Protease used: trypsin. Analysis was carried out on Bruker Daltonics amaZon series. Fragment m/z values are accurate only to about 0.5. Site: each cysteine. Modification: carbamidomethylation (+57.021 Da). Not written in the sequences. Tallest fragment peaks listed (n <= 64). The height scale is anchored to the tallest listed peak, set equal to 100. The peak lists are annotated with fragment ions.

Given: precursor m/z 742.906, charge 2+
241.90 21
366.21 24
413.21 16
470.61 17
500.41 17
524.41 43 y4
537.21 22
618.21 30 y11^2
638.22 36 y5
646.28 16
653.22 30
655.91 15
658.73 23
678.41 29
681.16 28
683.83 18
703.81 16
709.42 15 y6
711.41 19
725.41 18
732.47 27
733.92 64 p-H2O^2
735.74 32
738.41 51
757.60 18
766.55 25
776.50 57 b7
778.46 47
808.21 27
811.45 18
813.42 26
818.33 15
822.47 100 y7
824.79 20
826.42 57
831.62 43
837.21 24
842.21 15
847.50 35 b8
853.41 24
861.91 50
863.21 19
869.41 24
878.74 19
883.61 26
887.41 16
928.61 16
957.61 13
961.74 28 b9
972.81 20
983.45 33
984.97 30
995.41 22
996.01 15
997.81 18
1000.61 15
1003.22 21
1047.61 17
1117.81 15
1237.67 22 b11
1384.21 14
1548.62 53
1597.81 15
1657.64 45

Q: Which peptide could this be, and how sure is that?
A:
* SYIVSLIANEFTK | fairly confident

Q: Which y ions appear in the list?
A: y4, y5, y6, y7 and y11.

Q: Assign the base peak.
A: The ion y7 gives the peak at m/z 822.47; it corresponds to the last 7 residues (IANEFTK), charge 1+.

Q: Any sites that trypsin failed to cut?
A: Zero.